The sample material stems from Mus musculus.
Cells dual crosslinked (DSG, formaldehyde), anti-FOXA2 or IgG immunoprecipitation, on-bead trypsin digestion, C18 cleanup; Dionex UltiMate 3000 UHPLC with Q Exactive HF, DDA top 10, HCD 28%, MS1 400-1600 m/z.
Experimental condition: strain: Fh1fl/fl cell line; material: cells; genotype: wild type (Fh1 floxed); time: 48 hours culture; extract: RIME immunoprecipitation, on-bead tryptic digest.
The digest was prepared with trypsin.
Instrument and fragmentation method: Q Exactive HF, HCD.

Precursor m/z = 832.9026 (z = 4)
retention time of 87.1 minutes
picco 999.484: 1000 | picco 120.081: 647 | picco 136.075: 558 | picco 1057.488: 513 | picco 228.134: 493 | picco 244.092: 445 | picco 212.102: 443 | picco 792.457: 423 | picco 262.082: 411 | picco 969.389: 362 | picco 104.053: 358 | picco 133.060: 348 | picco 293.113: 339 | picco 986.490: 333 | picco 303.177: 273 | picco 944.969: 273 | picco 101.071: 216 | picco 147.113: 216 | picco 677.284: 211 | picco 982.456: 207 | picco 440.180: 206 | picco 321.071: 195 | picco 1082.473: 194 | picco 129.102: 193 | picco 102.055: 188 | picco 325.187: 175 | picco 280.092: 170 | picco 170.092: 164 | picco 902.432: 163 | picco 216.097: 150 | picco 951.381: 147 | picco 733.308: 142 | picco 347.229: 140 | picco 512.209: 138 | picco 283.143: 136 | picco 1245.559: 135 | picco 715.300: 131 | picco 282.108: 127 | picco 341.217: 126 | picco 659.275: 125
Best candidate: DQQSAFYEILNMPN(deam)LNEEQRN(deam)GFIQSLK, very low / DQQSAFYEILNMPNLN(deam)EEQRN(deam)GFIQSLK, very low / DQQSAFYEILNMPNLNEEQ(deam)RN(deam)GFIQSLK, very low / DQQSAFYEILNMPNLNEEQRN(deam)GFIQSLK as its M+1 isotope, very low
Precursor neutral mass: 3327.581 Da
Assigned peaks for the first candidate: 147.113: y1 | 347.229: y3 | 792.457: y7 | 944.969: y16^2 | 986.490: y25^3 | 244.092: b2 | 677.284: b6 | 969.389: b8 | 1082.473: b9 | 129.102: y1-H2O | 512.209: b5-H2O | 659.275: b6-H2O | 951.381: b8-H2O | 216.097: a2 | 228.134: LN internal | 293.113: YE internal | 341.217: ILN internal | 440.180: FYE internal | 101.071: immonium Q | 102.055: immonium E | 104.053: immonium M | 120.081: immonium F | 136.075: immonium Y